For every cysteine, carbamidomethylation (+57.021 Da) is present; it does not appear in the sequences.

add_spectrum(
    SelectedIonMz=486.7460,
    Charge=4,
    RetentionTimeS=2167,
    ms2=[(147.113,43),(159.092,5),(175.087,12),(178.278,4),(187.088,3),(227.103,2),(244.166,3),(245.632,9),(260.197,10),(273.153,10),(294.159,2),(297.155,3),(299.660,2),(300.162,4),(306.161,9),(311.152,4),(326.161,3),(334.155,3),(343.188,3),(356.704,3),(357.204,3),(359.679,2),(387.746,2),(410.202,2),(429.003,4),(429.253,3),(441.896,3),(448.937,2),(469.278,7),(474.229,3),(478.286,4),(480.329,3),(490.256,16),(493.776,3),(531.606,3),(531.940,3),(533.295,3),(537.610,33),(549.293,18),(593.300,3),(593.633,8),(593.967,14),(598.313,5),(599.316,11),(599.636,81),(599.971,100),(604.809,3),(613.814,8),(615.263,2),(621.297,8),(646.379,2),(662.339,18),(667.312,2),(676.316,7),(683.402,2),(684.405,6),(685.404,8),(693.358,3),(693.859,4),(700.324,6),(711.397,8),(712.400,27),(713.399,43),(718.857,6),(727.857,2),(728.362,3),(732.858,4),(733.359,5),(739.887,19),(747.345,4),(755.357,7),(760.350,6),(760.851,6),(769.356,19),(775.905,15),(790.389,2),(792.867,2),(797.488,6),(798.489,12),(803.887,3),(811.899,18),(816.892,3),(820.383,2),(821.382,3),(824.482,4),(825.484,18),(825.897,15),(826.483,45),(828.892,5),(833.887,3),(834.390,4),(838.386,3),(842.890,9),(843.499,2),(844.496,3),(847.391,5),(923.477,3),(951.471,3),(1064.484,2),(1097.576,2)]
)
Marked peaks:
  147.11 y1+
  159.09 Imm-W
  245.63 b3++
  260.20 y2+
  306.16 a2+
  311.15 b4++
  334.16 b2+
  359.68 b5++
  387.75 y7++
  441.90 y11+++
  469.28 y8++
  474.23 internal WRM
  490.26 b3+
  537.61 y13+++
  549.29 y9++
  593.30 a4+
  599.64 y14+++
  599.97 y14+++ 13C
  604.81 y10-H2O++
  613.81 y10++
  621.30 b4+
  662.34 y11++
  718.86 y12-H2O++
  727.86 y12++
  728.36 y12++ 13C
  833.89 b13-H2O++
  834.39 b13-H2O++ 13C
  842.89 b13++
  847.39 b6+
  1097.58 y9+
Possible identities:
1) FWRMPECYIRGSTIK (firm)
Modified residues: only the fixed ones; Elemental formula: C88H134N24O22S2; Monoisotopic mass: 1942.9546 Da; Error: +0.2 ppm; Matched intensity: 46%; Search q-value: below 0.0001; Observed mass: 1942.955 Da

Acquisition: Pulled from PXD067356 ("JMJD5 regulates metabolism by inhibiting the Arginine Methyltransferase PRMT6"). The study covers Homo sapiens and Mus musculus. Recorded for this sample: genotype: JMJD5 catalytically dead mutant. Protease for the digest: trypsin. Note that the data were acquired on Orbitrap Fusion Lumos with HCD fragmentation.